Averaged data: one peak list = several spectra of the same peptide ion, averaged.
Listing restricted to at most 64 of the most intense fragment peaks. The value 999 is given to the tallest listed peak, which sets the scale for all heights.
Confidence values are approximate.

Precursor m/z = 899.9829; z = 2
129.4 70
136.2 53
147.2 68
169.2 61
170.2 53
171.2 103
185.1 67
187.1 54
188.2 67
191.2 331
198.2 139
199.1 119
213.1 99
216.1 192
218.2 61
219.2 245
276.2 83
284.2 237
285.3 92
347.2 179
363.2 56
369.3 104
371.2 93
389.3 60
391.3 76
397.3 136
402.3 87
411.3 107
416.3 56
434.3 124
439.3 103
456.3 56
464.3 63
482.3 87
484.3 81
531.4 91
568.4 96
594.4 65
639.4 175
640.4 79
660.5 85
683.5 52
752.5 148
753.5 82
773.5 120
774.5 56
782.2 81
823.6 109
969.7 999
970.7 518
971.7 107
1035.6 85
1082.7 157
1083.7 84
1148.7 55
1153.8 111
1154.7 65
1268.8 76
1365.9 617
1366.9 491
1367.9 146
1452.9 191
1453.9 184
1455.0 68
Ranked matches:
- AFQSPDALPVLEEALAK [secure]
Modifications: none; Elemental formula: C82H131N19O26; Stretches of unproven order: A1-F2, P5-D6, P9-V10, A14-L15
Peaks accounted for: 147.2: y1, 218.2: y2, 402.3: y4, 660.5: y6, 773.5: y7, 969.7: y9, 1082.7: y10, 1153.8: y11, 1365.9: y13, 683.5: y13(2+), 1452.9: y14, 219.2: b2, 347.2: b3, 434.3: b4, 568.4: y11-H2O(2+), 782.2: y15-H2O(2+), 416.3: b4-H2O, 191.2: a2, 531.4: y5 or b5, 774.5: y7 13C, 970.7: y9 13C, 1083.7: y10 13C, 1154.7: y11 13C, 1366.9: y13 13C, 1453.9: y14 13C

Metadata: Sample from Zea mays. Fragmentation technique: HCD. Expect fragment mass errors of up to 0.5 m/z.